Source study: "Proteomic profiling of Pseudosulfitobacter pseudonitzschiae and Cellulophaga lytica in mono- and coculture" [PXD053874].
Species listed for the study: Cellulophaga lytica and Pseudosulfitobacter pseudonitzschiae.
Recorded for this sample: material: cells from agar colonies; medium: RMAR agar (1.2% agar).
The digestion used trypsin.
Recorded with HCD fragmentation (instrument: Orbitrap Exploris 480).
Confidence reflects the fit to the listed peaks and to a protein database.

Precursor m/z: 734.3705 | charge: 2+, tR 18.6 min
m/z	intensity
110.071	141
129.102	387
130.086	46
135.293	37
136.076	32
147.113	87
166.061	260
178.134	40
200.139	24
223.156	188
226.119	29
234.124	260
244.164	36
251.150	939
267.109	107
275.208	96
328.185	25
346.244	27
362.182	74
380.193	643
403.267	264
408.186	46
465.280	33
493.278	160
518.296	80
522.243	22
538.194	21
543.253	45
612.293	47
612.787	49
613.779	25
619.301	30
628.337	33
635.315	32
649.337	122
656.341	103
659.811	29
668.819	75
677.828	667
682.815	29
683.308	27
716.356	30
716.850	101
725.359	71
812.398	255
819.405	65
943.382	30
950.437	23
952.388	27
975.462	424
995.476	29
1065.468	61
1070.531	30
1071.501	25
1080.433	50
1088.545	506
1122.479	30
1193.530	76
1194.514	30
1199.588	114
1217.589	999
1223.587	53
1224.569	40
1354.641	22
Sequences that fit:
1. LHELYYMDGAKK | 99%
PTMs: none
Formula: C67H102N16O19S
Monoisotopic mass: 1466.7228 Da
Error: +2.5 ppm
Explained intensity: 82%
Bonds covered: 11 of 11
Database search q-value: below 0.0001
Explained peaks:
110.071	141	imm. H
129.102	387	y1-H2O
130.086	46	y1-NH3
135.293	37	none
136.076	32	imm. Y
147.113	87	y1
166.061	260	none
178.134	40	none
200.139	24	internal AK
223.156	188	a2
226.119	29	none
234.124	260	none
244.164	36	none
251.150	939	b2
267.109	107	internal HE
275.208	96	y2
328.185	25	none
346.244	27	y3
362.182	74	b3-H2O
380.193	643	b3
403.267	264	y4
408.186	46	none
465.280	33	a4
493.278	160	b4
518.296	80	y5
522.243	22	none
538.194	21	none
543.253	45	internal HELY
612.293	47	none
612.787	49	none
613.779	25	none
619.301	30	none
628.337	33	none
635.315	32	none
649.337	122	y6
656.341	103	b5
659.811	29	none
668.819	75	y11-H2O(2+)
677.828	667	y11(2+)
682.815	29	none
683.308	27	none
716.356	30	none
716.850	101	none
725.359	71	p-H2O(2+)
812.398	255	y7
819.405	65	b6
943.382	30	none
950.437	23	b7
952.388	27	none
975.462	424	y8
995.476	29	none
1065.468	61	b8
1070.531	30	y9-H2O
1071.501	25	none
1080.433	50	none
1088.545	506	y9
1122.479	30	none
1193.530	76	b10
1194.514	30	none
1199.588	114	y10-H2O
1217.589	999	y10
1223.587	53	none
1224.569	40	none
1354.641	22	y11